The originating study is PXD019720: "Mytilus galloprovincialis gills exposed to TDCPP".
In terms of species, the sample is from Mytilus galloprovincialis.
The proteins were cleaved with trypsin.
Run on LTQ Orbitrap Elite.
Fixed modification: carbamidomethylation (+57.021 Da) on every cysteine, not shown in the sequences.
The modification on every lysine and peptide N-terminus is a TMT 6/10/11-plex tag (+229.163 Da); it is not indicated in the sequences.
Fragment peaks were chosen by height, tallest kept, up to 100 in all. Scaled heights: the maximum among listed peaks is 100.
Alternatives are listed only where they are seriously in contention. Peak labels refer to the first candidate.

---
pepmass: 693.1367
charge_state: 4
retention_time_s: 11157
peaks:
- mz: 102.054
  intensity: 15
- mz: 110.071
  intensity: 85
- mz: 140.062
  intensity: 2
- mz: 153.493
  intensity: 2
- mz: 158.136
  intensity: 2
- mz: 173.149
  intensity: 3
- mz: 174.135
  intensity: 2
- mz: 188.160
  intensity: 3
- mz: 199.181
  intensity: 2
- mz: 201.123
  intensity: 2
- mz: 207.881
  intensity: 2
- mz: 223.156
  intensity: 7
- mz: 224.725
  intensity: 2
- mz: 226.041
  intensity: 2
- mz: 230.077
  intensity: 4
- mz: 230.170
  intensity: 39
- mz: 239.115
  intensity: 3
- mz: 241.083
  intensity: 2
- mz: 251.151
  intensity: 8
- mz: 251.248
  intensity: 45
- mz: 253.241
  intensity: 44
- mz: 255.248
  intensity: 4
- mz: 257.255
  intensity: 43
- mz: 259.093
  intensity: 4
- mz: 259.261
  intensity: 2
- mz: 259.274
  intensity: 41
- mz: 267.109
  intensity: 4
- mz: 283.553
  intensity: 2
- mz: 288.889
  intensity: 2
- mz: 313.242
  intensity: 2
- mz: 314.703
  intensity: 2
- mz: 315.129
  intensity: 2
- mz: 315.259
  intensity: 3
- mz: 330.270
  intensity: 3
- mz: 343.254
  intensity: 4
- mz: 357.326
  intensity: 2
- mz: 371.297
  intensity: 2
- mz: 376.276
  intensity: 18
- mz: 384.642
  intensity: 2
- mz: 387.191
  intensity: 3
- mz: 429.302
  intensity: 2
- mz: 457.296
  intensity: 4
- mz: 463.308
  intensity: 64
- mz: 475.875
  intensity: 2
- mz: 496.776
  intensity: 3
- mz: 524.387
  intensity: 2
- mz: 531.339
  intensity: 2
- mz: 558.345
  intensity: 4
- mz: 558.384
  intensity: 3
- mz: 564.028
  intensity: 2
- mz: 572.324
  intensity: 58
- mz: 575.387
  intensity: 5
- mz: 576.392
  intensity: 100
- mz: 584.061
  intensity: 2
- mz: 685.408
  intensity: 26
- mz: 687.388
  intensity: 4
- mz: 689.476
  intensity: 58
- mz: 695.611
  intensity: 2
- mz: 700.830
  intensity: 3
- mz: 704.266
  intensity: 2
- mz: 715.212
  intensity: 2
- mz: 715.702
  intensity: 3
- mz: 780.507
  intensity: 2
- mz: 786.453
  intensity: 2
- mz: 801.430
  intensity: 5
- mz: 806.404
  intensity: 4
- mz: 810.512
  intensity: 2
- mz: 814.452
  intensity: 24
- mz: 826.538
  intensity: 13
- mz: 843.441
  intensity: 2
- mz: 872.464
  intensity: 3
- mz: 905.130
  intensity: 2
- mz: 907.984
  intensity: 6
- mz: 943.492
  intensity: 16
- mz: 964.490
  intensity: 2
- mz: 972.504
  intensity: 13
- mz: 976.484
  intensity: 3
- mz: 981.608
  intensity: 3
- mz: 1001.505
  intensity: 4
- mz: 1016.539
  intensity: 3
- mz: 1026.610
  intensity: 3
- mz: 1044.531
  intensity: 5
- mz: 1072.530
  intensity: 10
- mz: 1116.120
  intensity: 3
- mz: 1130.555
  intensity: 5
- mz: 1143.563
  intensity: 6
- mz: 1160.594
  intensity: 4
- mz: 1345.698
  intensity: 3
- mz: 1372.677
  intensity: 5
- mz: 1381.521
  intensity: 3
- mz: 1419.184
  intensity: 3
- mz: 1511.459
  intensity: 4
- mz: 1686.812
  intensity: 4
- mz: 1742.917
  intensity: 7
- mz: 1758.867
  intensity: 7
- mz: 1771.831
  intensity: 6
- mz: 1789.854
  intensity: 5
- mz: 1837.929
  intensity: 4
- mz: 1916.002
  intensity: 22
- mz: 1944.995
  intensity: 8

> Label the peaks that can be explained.
y1: 376.276
y2: 463.308
y3: 576.392
y4: 689.476
y5: 826.538
y7: 1026.610
b1: 343.254
b2: 457.296
b3: 572.324
b4: 685.408
b5: 814.452
b6: 943.492
b7: 1072.530
b8: 1143.563
b11++: 872.464
b12++: 907.984
b13++: 972.504
y2-H2O++: 223.156
y3-H2O: 558.384
a1: 315.259
a2: 429.302
a5: 786.453
LS internal: 201.123
ND internal: 230.077
EH-CO internal: 239.115
EE-H2O internal: 241.083
HL internal: 251.151
EE internal: 259.093
EH internal: 267.109
ENA internal: 315.129
EAK internal: 558.345
EEAK internal: 687.388
imm(E): 102.054
imm(H): 110.071
cleaved tag: 230.170

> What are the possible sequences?
  LNDLEEEAKENAEHLLSK 99%